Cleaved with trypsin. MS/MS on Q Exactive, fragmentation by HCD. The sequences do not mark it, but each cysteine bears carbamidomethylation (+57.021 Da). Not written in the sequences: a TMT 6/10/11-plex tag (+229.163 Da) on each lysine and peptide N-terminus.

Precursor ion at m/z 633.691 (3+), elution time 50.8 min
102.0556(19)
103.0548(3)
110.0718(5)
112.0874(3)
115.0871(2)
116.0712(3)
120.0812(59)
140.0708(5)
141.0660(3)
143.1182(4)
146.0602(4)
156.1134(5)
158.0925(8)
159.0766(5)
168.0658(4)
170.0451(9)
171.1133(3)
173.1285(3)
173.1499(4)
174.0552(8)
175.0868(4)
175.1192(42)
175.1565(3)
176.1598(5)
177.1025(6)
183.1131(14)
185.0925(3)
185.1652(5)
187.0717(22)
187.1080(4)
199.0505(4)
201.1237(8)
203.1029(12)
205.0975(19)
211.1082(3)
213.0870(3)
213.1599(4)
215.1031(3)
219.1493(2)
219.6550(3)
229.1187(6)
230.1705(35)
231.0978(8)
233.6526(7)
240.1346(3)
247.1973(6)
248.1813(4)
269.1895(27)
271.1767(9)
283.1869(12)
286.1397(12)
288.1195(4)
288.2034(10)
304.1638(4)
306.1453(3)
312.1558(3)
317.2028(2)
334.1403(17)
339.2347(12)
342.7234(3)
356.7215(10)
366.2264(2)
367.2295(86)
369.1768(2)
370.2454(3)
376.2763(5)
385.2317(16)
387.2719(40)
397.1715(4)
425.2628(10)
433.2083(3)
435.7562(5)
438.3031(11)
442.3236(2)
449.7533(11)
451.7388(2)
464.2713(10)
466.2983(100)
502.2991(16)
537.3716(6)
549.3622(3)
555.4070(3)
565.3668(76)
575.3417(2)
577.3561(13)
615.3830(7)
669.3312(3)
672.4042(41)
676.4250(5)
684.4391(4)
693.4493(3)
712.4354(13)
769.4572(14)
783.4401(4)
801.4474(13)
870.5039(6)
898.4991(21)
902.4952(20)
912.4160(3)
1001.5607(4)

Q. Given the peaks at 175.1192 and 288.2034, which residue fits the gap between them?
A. Observed difference: 113.0842. Matching residue: leucine or isoleucine (L/I). Residue mass: 113.0841.

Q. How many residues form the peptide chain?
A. Its length is 15 residues.

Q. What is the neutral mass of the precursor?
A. Computed: 1898.051 Da. Method: (m/z − 1.00728) × 3.

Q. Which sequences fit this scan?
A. HVVFGEVTEGLDVLR [99%]

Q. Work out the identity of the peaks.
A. 102.06: immonium E; 110.07: immonium H; 112.09: immonium R-NH3; 120.08: immonium F; 143.12: int. GL-CO; 158.09: y1-NH3; 159.08: int. GE-CO; 171.11: int. GL; 173.13: int. VT-CO; 175.12: y1; 177.10: int. FG-CO; 183.11: int. VT-H2O; 185.17: int. VL-CO; 187.07: int. GE; 187.11: int. DV-CO; 201.12: int. VT; 203.10: int. TE-CO; 205.10: int. FG; 211.11: int. EV-H2O; 213.09: int. TE-H2O; 213.16: int. VL; 215.10: int. DV; 229.12: int. EV; 230.17: intact tag; 231.10: int. TE; 233.65: b2^2+; 271.18: y2-NH3; 283.19: b3^2+; 286.14: int. GEV; 288.12: int. TEG; 288.20: y2; 304.16: int. VFG; 334.14: int. FGE; 339.23: a1; 356.72: b4^2+; 367.23: b1; 370.25: y3-NH3; 385.23: b5^2+; 387.27: y3; 433.21: int. VFGE; 438.30: a2; 449.75: b6^2+; 466.30: b2; 502.30: y4; 537.37: a3; 565.37: b3; 615.38: y5; 672.40: y6; 684.44: a4; 712.44: b4; 769.46: b5; 783.44: y7-H2O; 801.45: y7; 870.50: a6; 898.50: b6; 902.50: y8; 1001.56: y9

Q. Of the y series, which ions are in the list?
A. y1, y2, y3, y4, y5, y6, y7, y8 and y9.

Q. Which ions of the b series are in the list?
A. b1, b2, b3, b4, b5 and b6.